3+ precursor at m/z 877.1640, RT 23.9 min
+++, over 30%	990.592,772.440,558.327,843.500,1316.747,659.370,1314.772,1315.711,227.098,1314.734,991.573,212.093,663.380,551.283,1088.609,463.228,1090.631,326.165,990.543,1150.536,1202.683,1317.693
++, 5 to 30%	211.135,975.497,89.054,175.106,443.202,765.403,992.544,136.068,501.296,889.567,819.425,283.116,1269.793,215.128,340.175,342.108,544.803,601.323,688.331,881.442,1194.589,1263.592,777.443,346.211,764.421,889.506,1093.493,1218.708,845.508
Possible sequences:
* LLPTTHLLTPNLPEVFALTGVQVR | 0.90
Calculated mass: 2628.5003 Da | Precursor mass error: -11.5 ppm | Share of listed intensity explained: 30% | Precursor neutral mass: 2628.470 Da
Annotation: 990.59 = b9; 558.33 = y5; 843.50 = y8; 1314.77 = b12; 1315.71 = y12; 663.38 = b6; 551.28 = internal PNLPE; 889.57 = b8; 601.32 = y11-NH3 2+; 1218.71 = y11

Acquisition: Conditions of this sample: organism: Helicobacter pylori. Cleavage enzyme: trypsin.